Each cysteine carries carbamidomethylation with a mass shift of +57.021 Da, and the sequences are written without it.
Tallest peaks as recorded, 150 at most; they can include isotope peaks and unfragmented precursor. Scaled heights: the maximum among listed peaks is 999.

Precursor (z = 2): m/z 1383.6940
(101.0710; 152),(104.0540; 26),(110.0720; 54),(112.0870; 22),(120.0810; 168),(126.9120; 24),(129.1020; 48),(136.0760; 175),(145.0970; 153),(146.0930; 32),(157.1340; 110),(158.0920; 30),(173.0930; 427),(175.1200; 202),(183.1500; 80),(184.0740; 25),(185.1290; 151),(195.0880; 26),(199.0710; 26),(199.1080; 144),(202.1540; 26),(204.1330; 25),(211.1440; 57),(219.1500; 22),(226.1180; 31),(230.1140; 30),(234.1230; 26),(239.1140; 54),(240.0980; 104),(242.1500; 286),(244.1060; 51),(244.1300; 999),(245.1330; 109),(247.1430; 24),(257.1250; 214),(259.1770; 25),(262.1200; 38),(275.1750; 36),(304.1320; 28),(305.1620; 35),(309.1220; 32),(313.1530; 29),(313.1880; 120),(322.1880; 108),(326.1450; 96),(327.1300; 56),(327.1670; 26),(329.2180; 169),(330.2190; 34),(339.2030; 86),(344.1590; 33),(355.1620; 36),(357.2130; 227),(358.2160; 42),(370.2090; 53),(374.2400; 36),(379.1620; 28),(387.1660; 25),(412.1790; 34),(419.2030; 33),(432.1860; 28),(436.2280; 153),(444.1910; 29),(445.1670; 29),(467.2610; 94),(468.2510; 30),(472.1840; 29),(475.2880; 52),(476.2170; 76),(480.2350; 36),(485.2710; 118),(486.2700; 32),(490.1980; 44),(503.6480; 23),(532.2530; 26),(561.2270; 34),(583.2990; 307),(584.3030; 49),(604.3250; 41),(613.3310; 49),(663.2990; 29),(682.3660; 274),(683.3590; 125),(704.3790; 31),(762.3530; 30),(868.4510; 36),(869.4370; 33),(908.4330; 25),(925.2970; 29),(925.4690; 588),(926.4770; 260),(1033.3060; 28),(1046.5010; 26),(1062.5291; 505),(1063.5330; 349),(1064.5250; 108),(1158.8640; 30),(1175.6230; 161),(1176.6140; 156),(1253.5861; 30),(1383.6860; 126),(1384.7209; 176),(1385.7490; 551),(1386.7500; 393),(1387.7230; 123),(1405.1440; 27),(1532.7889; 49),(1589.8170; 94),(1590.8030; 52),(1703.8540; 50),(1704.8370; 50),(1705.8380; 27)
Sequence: TAALQQSYAENGFPIIHGWVFNFR
Confidence: 99%
Not ruled out: n/a
Modified residues: none
Monoisotopic mass: 2765.3714 Da
Mass error: +0.7 ppm
Explained intensity: 78%
Cleavages seen: 17 of 23
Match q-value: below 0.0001
Protein: Carbonic anhydrase (NCU08133, Q7S4J8)
Protein positions: 234-257
Species: Neurospora crassa
Measured neutral mass: 2765.373 Da
Assignments: [(244.1300, "b(3)"), (925.4690, "y(7)"), (1385.7490, "y(11)"), (1062.5291, "y(8)"), (173.0930, "b(2)"), (1386.7500, "y(11) iso1"), (1063.5330, "y(8) iso1"), (583.2990, "y(4)"), (242.1500, "int LQ"), (682.3660, "y(5)"), (926.4770, "y(7) iso1"), (357.2130, "b(4)"), (257.1250, "int QQ"), (175.1200, "y(1)"), (136.0760, "imm. Y"), (329.2180, "a(4)"), (120.0810, "imm. F"), (1175.6230, "y(9)"), (145.0970, "a(2)"), (436.2280, "y(3)"), (101.0710, "imm. Q"), (185.1290, "int AL"), (1383.6860, "p^2"), (313.1880, "int ALQ"), (485.2710, "b(5)"), (157.1340, "int AL-CO"), (245.1330, "b(3) iso1"), (322.1880, "y(2)"), (326.1450, "int QQS-H2O"), (1589.8170, "y(13)"), (467.2610, "b(5)-H2O"), (339.2030, "b(4)-H2O"), (183.1500, "int PI-CO"), (211.1440, "int PI"), (110.0720, "imm. H"), (370.2090, "int LQQ"), (244.1060, "int GW"), (1703.8540, "y(14)"), (613.3310, "b(6)"), (584.3030, "y(4) iso1"), (358.2160, "int FPI"), (262.1200, "int FN"), (480.2350, "int HGWV"), (868.4510, "y(6)"), (305.1620, "y(2)-NH3"), (330.2190, "a(4) iso1"), (419.2030, "y(3)-NH3"), (344.1590, "int QQS"), (486.2700, "b(5) iso1"), (226.1180, "b(3)-H2O"), (468.2510, "b(5)-NH3"), (158.0920, "y(1)-NH3"), (379.1620, "int QSY"), (234.1230, "int FN-CO"), (195.0880, "int HG"), (908.4330, "y(7)-NH3"), (247.1430, "int VF"), (112.0870, "imm. R-NH3"), (219.1500, "int VF-CO")]

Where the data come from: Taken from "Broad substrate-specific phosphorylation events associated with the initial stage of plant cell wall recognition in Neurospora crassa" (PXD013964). The sample originates from Neurospora crassa. Experimental condition: strain: FGSC 2489; genotype: wild type; medium: Vogel's salts, pre-grown on 2% sucrose; treatment: D-galacturonic acid + L-rhamnose; dose: 1 mM each; time: 2 minute. The enzyme used for digestion was trypsin. Acquired on Q Exactive.